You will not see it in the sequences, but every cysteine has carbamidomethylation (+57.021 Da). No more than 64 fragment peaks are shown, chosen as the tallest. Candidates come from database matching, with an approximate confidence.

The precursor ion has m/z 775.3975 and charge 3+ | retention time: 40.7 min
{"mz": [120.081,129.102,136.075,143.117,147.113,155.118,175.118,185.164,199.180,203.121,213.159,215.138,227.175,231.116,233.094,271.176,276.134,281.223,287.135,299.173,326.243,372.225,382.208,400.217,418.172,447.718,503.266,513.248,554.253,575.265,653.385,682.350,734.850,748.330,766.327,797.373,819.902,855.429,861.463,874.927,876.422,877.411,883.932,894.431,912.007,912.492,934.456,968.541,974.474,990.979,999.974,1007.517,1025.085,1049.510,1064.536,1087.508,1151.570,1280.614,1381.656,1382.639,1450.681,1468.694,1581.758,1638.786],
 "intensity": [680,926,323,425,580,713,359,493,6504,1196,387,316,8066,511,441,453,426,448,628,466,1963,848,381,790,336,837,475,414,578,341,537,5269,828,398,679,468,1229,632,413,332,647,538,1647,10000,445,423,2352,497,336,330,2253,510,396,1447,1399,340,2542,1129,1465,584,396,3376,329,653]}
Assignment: LLVMTGAGISTESGIPDYRSEK (very high, 99%)
Modifications: none; Formula: C100H166N26O35S; Precursor mass error: -1.0 ppm; Observed mass: 2323.171 Da
Explained peaks:
* 129.102 = y1-H2O
* 136.075 = imm. Y
* 147.113 = y1
* 185.164 = internal LV-CO
* 199.180 = a2
* 203.121 = internal VM-CO
* 213.159 = internal LV
* 227.175 = b2
* 231.116 = internal VM
* 233.094 = internal MT
* 287.135 = internal TGAG
* 299.173 = internal GAGI
* 326.243 = b3
* 447.718 = y7^2+
* 682.350 = y5
* 734.850 = y13^2+
* 748.330 = internal PDYRSE
* 797.373 = y6
* 819.902 = y15^2+
* 874.927 = y17-H2O^2+
* 876.422 = y7-H2O
* 877.411 = y7-NH3
* 883.932 = y17^2+
* 894.431 = y7
* 934.456 = y18^2+
* 999.974 = y19^2+
* 1007.517 = y8
* 1049.510 = y20^2+
* 1064.536 = y9
* 1151.570 = y10
* 1280.614 = y11
* 1381.656 = y12
* 1450.681 = y13-H2O
* 1468.694 = y13
* 1638.786 = y15

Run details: Recorded for this sample: run type: standard. Spectra were acquired by HCD fragmentation. Material: synthetic peptides.